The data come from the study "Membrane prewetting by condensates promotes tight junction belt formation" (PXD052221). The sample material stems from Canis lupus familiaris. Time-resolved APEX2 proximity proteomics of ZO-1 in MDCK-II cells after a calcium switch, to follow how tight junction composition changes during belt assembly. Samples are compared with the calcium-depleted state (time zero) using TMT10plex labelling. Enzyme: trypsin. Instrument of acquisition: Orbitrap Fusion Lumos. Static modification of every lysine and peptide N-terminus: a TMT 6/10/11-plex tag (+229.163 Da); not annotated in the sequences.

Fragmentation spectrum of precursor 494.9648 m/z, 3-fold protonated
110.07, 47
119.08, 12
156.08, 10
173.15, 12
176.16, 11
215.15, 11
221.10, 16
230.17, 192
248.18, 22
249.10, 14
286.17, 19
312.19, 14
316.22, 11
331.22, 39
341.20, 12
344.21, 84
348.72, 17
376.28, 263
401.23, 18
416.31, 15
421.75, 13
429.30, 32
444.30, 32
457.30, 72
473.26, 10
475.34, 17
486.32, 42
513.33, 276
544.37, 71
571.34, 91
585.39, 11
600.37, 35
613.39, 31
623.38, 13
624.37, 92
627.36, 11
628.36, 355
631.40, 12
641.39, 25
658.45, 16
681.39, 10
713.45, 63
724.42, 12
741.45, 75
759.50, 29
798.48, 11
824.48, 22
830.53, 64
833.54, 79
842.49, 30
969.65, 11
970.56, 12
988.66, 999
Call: NINGITQHK (0.99)
Cleavages seen: 8 of 8
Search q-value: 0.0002
From protein: Serrate RNA effector molecule homolog (SRRT, A0A8C0P6D2)
Protein positions: 517-525
Protein's organism: Canis lupus
Observed mass: 1481.873 Da
Ion assignments: 110.07 Imm-H; 230.17 cleaved tag; 316.22 a1+; 344.21 b1+; 376.28 y1+; 429.30 a2+; 457.30 b2+; 513.33 y2+; 571.34 b3+; 600.37 a4+; 623.38 y3-H2O+; 624.37 y3-NH3+; 628.36 b4+; 641.39 y3+; 713.45 a5+; 724.42 b5-NH3+; 741.45 b5+; 824.48 b6-H2O+; 842.49 b6+; 970.56 b7+